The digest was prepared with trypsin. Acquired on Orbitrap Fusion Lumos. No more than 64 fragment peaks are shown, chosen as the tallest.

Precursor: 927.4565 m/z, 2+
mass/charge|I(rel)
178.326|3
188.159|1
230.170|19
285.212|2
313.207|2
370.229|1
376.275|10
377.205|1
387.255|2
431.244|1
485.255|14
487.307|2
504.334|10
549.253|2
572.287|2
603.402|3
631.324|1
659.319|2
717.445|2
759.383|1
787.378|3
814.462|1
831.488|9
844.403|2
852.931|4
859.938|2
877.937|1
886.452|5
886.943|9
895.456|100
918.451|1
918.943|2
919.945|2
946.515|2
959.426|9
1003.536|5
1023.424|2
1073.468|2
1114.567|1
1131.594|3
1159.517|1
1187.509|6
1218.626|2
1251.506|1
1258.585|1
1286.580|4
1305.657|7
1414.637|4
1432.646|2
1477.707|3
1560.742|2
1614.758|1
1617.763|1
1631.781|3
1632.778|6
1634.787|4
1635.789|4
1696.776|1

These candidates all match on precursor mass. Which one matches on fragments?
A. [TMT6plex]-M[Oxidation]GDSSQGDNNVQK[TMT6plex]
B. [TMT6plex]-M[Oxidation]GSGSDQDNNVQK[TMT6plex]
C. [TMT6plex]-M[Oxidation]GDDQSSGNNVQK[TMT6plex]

Option A, [TMT6plex]-M[Oxidation]GDSSQGDNNVQK[TMT6plex].

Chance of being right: 99%
Fragment annotation:
cleaved tag 230.170
b2-CH4SO 370.229
y1 376.275
b1 377.205
b3-CH4SO 485.255
y2-NH3 487.307
y2 504.334
b3 549.253
b4-CH4SO 572.287
y3 603.402
b5-CH4SO 659.319
y4 717.445
b6-CH4SO 787.378
y5-NH3 814.462
y5 831.488
b7-CH4SO 844.403
precursor-CH4SO++ 895.456
precursor-H2O++ 918.451
precursor-NH3++ 918.943
y6 946.515
b8-CH4SO 959.426
y7 1003.536
b8 1023.424
b9-CH4SO 1073.468
y8-NH3 1114.567
y8 1131.594
b10-CH4SO 1187.509
y9 1218.626
b10 1251.506
b11-CH4SO 1286.580
y10 1305.657
b12-CH4SO 1414.637
y12 1477.707